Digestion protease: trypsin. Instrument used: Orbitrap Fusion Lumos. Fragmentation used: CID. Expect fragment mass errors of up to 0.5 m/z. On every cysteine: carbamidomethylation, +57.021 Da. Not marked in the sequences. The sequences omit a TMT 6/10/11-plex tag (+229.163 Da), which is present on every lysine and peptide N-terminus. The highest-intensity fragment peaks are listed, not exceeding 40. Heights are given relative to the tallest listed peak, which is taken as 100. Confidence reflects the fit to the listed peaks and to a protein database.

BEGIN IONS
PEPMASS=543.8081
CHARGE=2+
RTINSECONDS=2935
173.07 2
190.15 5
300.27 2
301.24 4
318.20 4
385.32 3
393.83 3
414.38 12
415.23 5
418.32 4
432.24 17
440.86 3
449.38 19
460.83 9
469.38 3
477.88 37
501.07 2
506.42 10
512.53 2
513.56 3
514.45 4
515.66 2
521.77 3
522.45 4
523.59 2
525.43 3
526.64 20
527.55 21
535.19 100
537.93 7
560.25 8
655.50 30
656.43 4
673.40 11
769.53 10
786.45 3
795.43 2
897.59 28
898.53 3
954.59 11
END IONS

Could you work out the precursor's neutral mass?
1085.602 Da = 2 × (m/z − 1.00728).

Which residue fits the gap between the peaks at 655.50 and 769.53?
They sit 114.03 apart, and that matches asparagine (N) (residue mass 114.04).

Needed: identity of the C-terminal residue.
Asparagine, i.e. N.

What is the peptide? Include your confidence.
AILQNQGN
Assignment confidence: very strong

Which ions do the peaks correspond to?
mz,ion
190.15,y2
318.20,y3
432.24,y4
560.25,y5
673.40,y6
786.45,y7
301.24,b1
414.38,b2
527.55,b3
655.50,b4
769.53,b5
897.59,b6
954.59,b7
173.07,y2-NH3
300.27,y3-H2O
535.19,precursor-H2O++
898.53,b6 13C

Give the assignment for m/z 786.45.
m/z 786.45 is labelled y7, which refers to the last 7 residues (ILQNQGN), charge 1+.

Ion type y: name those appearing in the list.
y2, y3, y4, y5, y6 and y7.